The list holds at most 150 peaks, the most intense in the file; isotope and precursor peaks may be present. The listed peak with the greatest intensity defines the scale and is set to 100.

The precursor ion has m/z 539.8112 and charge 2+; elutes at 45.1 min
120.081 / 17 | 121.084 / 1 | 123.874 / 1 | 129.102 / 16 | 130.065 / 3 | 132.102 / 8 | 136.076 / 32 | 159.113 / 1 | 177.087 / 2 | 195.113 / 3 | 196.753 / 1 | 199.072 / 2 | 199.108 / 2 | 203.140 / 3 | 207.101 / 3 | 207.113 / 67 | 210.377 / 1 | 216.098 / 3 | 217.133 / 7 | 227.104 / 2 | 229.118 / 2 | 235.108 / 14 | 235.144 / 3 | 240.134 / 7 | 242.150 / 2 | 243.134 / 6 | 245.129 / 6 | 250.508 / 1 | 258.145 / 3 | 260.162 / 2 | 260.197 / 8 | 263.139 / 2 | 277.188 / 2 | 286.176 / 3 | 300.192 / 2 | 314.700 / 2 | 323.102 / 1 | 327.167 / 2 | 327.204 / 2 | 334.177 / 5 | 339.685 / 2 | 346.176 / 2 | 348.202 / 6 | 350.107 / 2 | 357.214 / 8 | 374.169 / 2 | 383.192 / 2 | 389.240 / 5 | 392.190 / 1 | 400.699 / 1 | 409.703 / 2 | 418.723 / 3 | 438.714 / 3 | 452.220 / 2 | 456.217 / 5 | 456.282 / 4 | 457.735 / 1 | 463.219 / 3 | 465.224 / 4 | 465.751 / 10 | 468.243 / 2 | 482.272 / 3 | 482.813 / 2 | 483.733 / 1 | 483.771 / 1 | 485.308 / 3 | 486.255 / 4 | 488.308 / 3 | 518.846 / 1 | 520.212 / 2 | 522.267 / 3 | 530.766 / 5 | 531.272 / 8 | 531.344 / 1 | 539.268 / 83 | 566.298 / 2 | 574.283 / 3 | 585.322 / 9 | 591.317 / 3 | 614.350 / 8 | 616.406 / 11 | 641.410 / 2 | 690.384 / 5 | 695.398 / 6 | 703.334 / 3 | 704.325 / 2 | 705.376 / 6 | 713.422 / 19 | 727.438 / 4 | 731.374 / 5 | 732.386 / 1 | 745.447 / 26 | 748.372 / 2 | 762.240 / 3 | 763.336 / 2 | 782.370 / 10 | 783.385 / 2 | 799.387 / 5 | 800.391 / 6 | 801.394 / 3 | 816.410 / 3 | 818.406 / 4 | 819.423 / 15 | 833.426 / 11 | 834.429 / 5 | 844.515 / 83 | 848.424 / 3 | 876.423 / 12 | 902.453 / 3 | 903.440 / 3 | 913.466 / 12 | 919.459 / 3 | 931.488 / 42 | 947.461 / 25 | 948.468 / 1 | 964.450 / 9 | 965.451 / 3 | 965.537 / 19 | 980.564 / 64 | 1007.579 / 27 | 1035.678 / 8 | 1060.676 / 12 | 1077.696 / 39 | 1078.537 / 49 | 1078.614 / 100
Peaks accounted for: 132.102 y1 +L, 260.197 y2 +K, 389.240 y3 +E, 488.308 y4 +V, 616.406 y5 +K, 745.447 y6 +E, 844.515 y7 +V, 1007.579 y8 +Y, 235.108 b2 +AY, 334.177 b3 +V, 463.219 b4 +E, 591.317 b5 +K, 690.384 b6 +V, 819.423 b7 +E, 300.192 y5-NH3++, 727.438 y6-H2O, 574.283 b5-NH3, 465.751 b8-NH3++, 207.113 a2, 1078.614 prec, 357.214 int VEK, 456.282 int VEKV, 485.308 int KVEK, 486.255 int EKVE, 136.076 Imm-Y
Top candidate: AYVEKVEKL
Probability correct: 0.99
Modifications: none | Formula: C50H83N11O15 | Share of listed intensity explained: 40% | Bond coverage: 8 of 8 | Source protein: Angiomotin-like protein 1 (AMOTL1, Q8IY63) | Organism: Homo sapiens | Observed mass: 1077.608 Da

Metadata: Source species: Homo sapiens. Take into account that no protease digestion was applied to these peptides. Run on Orbitrap Ascend.